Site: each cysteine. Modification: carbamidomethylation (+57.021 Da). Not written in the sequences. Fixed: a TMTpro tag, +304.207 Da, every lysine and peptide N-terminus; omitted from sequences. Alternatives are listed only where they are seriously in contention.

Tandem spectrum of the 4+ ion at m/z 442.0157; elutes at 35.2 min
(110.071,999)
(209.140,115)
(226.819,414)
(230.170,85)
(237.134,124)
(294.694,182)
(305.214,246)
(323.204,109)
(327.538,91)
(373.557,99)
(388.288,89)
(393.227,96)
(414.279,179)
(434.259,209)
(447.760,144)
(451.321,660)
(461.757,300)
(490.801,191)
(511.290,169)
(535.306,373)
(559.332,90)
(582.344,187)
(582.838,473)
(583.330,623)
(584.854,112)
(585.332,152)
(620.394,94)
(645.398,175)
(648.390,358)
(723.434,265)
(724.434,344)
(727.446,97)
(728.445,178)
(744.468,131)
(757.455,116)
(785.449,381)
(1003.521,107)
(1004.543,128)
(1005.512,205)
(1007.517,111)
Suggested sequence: ETLHHVVGHK (prob. 0.99)
Modifications: only the fixed ones
Molecular formula: C67[13C]14H131N19[15N]4O20
Precursor mass error: +2.6 ppm
Intensity explained: 58%
Bond coverage: 9 of 9
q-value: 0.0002
Order not fixed by the main ion series: none
Peaks accounted for:
110.07: Imm-H
209.14: internal-HV-CO
237.13: internal-HV
294.69: y(2)^2+
305.21: cleaved tag
323.20: y(3)^2+
327.54: y(6)^3+
393.23: b(4)^2+
434.26: b(1)
451.32: y(1)
461.76: b(5)^2+
490.80: y(6)^2+
511.29: b(6)^2+
535.31: b(2)
559.33: y(7)^2+
620.39: a(3)
645.40: y(3)
648.39: b(3)
727.45: y(4)-NH3
744.47: y(4)
757.46: a(4)
785.45: b(4)

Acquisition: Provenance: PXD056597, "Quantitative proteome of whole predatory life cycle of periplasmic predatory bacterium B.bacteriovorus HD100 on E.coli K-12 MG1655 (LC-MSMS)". organism=Bdellovibrio bacteriovorus HD100. Enzymatic digestion was performed using trypsin. Acquisition was done on Orbitrap Fusion Lumos.